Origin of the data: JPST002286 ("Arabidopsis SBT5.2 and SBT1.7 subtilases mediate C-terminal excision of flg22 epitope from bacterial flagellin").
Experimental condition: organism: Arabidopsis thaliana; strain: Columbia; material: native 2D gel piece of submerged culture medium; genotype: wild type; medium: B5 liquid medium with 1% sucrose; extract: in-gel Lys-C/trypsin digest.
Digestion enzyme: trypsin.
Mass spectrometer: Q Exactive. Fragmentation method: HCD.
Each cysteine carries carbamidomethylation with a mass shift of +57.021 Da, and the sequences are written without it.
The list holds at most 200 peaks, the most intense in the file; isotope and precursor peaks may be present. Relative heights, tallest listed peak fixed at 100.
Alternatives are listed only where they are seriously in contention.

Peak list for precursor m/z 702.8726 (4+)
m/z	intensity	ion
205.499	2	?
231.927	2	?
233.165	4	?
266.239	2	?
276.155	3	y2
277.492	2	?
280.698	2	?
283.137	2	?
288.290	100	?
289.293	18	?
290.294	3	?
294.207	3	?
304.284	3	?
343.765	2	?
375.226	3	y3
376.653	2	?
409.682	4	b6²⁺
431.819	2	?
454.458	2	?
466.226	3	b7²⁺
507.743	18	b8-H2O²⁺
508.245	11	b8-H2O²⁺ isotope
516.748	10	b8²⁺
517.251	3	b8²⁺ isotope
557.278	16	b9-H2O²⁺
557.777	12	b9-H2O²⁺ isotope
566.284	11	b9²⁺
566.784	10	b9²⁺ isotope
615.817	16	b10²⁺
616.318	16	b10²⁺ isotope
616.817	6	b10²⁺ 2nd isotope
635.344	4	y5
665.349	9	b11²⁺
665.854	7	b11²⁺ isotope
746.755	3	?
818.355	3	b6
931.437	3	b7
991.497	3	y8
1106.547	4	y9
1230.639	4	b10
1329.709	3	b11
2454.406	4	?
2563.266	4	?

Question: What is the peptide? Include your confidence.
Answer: RFFHDDITVVVIFIDNELLM[Oxidation]VEK
Conf.: almost certain
Also possible: none

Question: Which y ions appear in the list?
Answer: y2, y3, y5, y8 and y9.

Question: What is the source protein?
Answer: Probable protein phosphatase 2C 68 (PP2C68, Q84JD5, Arabidopsis thaliana), residues 346 to 368 (shared; other genes: 3).